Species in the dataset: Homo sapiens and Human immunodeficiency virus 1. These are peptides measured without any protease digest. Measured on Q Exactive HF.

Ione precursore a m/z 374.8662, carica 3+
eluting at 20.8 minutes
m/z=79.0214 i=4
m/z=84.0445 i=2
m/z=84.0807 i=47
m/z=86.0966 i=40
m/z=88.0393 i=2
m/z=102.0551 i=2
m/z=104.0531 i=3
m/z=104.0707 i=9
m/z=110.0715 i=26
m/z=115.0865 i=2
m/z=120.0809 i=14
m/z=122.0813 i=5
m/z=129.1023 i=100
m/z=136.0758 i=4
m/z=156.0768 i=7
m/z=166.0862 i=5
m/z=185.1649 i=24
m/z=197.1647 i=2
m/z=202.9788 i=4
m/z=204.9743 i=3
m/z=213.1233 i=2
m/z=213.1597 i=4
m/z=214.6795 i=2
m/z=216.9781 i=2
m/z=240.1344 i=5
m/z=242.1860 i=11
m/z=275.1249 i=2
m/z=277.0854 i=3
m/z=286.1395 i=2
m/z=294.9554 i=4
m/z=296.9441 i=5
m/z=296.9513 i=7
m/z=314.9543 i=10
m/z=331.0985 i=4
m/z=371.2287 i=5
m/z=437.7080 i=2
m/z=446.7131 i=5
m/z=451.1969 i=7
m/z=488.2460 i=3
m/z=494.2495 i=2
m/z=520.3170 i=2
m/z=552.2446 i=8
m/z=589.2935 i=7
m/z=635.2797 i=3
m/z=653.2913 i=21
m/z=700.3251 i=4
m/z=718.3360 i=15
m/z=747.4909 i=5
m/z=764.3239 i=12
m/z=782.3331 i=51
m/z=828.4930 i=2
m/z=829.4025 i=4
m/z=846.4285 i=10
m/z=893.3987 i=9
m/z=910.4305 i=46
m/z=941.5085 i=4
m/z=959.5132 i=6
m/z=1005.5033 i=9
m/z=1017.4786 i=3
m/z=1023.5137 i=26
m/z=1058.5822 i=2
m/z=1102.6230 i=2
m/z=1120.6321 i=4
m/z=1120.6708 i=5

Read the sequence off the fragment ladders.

Neutral mass 1121.577 Da (precursor m/z 374.8662, 3+).

y series, read from the C-terminus, beginning at water plus a proton (19.018):
y(n) 451.1969: +432.1791 = a gap, left open
y(n) 552.2446: +101.0477 = T
y(n) 653.2913: +101.0467 = T
y(n) 782.3331: +129.0418 = E
y(n) 910.4305: +128.0974 = K
y(n) 1023.5137: +113.0832 = L/I
MH+ minus the last y ion: 99.07 = V

We read the b series from the N-terminus, starting from a proton (1.007):
b2 213.1597: +212.1524 = perhaps L/I + V (order unknown)
b(n) 828.4930: +615.3333 = a gap, left open
Gap from the last b ion to MH+ - H2O: 276.08 = perhaps E + M(+15.99) (order unknown)

The complement of y 451.1969 lies 156.10 from b 828.4930: R

Combined: VLKETTR<gap 276.08>. These steps give only the mass of each gap. L stands for leucine or isoleucine, which have the same mass.

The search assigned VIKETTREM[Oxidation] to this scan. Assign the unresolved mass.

276.08: EM[Oxidation], 276.078 by calculation
Calculated mass 1121.575 Da; observed 1121.577 Da.

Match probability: 99%
Identified fragments: 84.04 (immonium E-H2O), 84.08 (immonium K-NH3), 86.10 (immonium L/I), 102.06 (immonium E), 104.05 (immonium M), 185.16 (a2), 213.16 (b2), 242.19 (internal-IK), 277.09 (y2-H2O), 371.23 (internal-IKE), 446.71 (y7-H2O++), 451.20 (y3), 488.25 (y4-CH4SO), 552.24 (y4), 589.29 (y5-CH4SO), 635.28 (y5-H2O), 653.29 (y5), 718.34 (y6-CH4SO), 764.32 (y6-H2O), 782.33 (y6), 828.49 (b7), 846.43 (y7-CH4SO), 893.40 (y7-NH3), 910.43 (y7), 959.51 (y8-CH4SO), 1005.50 (y8-H2O), 1023.51 (y8)